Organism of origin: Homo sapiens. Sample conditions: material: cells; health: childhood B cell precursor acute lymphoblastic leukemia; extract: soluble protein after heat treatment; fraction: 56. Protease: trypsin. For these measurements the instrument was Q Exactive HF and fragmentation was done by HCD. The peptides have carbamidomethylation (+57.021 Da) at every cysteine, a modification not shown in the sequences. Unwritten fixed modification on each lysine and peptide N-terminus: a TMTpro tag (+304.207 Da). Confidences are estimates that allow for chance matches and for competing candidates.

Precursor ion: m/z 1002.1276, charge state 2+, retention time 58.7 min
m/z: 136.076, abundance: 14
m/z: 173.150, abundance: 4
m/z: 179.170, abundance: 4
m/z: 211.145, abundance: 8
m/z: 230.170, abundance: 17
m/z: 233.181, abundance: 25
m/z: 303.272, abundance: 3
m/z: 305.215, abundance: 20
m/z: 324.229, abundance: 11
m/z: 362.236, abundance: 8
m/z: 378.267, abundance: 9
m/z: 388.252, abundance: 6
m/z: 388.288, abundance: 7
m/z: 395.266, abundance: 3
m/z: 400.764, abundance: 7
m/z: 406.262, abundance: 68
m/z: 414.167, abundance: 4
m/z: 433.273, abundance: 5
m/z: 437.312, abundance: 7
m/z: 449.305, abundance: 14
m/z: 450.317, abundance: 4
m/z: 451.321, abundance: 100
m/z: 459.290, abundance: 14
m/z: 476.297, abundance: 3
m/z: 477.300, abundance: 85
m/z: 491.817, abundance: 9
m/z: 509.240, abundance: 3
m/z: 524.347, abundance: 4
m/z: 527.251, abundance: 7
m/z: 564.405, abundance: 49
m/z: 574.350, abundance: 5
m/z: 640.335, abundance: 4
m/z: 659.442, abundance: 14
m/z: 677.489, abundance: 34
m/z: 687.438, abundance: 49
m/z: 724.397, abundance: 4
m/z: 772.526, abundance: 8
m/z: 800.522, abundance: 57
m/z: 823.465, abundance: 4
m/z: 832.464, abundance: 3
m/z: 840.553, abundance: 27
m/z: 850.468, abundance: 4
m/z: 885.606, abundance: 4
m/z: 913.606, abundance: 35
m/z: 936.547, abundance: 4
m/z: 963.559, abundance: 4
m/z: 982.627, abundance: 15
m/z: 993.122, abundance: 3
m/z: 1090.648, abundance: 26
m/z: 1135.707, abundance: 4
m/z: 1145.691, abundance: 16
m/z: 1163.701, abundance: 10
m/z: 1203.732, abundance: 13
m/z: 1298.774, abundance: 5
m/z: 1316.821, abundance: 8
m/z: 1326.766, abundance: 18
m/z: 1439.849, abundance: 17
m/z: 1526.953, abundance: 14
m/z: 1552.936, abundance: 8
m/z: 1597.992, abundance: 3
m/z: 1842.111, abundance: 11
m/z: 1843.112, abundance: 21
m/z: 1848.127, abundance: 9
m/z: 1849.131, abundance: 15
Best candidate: TAPLLLSYYLIK, probability 0.99
Chemical formula: C85[13C]14H161N15[15N]4O23
Monoisotopic mass: 2002.2364 Da
Precursor error: +2.1 ppm
Explained intensity: 81%
Cleavages seen: 10 of 11
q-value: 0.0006
Protein match: Nuclear pore complex protein Nup160 (NUP160, Q12769)
Fragment matches: imm(Y) 136.076 | PL internal 211.145 | tag ion 305.215 | PLL internal 324.229 | a1 378.267 | APLL internal 395.266 | b1 406.262 | SYY internal 414.167 | PLLL internal 437.312 | a2 449.305 | y1 451.321 | b2-H2O 459.290 | b2 477.300 | PLLLS internal 524.347 | LSYY internal 527.251 | y2 564.405 | b3 574.350 | a4 659.442 | y3 677.489 | b4 687.438 | a5 772.526 | b5 800.522 | y4 840.553 | a6 885.606 | b6 913.606 | b7-H2O 982.627 | prec-H2O++ 993.122 | y6 1090.648 | a8 1135.707 | b8-H2O 1145.691 | b8 1163.701 | y7 1203.732 | a9 1298.774 | y8 1316.821 | b9 1326.766 | b10 1439.849 | y10 1526.953 | b11 1552.936 | y11 1597.992